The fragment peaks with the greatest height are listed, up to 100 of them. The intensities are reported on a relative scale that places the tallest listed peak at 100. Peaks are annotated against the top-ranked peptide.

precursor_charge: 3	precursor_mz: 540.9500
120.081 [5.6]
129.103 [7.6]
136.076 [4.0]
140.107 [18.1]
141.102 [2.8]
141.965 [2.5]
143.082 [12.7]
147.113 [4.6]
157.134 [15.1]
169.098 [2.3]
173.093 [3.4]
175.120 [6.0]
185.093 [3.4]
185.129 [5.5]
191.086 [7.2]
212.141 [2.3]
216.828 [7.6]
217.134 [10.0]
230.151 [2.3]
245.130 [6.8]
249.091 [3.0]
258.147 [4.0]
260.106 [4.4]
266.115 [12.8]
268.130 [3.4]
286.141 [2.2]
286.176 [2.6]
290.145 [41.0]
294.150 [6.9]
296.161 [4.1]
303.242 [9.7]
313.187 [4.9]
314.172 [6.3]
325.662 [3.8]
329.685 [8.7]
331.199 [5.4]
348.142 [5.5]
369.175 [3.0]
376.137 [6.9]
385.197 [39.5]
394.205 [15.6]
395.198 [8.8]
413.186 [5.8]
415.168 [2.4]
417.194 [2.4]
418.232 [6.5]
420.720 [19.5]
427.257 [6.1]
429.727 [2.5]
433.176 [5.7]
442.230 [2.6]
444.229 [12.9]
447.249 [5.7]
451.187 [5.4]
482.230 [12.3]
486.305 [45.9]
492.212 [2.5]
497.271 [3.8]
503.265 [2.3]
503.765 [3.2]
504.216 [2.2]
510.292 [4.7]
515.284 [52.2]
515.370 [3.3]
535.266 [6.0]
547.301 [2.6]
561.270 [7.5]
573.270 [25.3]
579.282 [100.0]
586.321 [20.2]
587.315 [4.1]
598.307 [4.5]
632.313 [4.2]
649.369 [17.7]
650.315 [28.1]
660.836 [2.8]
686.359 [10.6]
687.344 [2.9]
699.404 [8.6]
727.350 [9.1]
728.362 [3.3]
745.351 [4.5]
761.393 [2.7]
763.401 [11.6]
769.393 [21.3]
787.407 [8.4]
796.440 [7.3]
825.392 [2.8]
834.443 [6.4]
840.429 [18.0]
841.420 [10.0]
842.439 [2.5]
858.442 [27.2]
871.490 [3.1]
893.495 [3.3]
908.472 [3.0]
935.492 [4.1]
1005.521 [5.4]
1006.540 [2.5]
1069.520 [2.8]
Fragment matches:
- y1 +K, 147.11
- y2 +M(ox), 294.15
- y3 +T, 395.20
- y4 +S, 482.23
- y5 +P, 579.28
- y5 2+, 290.15
- y6 +A, 650.32
- y6 2+, 325.66
- y7 +L, 763.40
- y8 +A, 834.44
- y9 +T, 935.49
- y13 3+, 497.27
- b2 +MQ, 260.11
- b3 +K(prop), 444.23
- b4 +E, 573.27
- b5 +I, 686.36
- b6 +T, 787.41
- b6 2+, 394.21
- b7 +A, 858.44
- b7 2+, 429.73
- y1-H2O, 129.10
- y2-CH4SO, 230.15
- y3-CH4SO, 331.20
- y4-CH4SO, 418.23
- y5-CH4SO, 515.28
- y5-H2O, 561.27
- y5-CH4SO 2+, 258.15
- y6-CH4SO, 586.32
- y6-H2O, 632.31
- y7-CH4SO, 699.40
- y9-CH4SO, 871.49
- b6-H2O, 769.39
- b6-H2O 2+, 385.20
- b7-H2O, 840.43
- b7-NH3, 841.42
- b7-H2O 2+, 420.72
- AP-CO internal, 141.10
- AL-CO internal, 157.13
- AP internal, 169.10
- TA internal, 173.09
- PS internal, 185.09
- AL internal, 185.13
- TM(ox) internal, 249.09
- PST-H2O internal, 268.13
- PST internal, 286.14
- ITA internal, 286.18
- K(prop)E-H2O internal, 296.16
- QK(prop) internal, 313.19
- K(prop)E internal, 314.17
- K(prop)EI internal, 427.26
- PSTM(ox) internal, 433.18
- QK(prop)E internal, 442.23
Proposed peptide: MQK(prop)EITALAPSTM(ox)K
How sure: good, 90%
PTMs: propionylation on K3 and oxidation on M13 | Calculated mass: 1619.8263 Da | Mass error: +1.2 ppm | Matched intensity: 68%

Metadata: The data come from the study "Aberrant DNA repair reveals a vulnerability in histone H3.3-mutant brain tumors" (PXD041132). Taxonomy: Homo sapiens. Sample details: strain: U2OS; material: cells (histone gel bands from total extract). The protein sample was treated with trypsin for digestion. Spectra were recorded on Q Exactive HF using HCD fragmentation.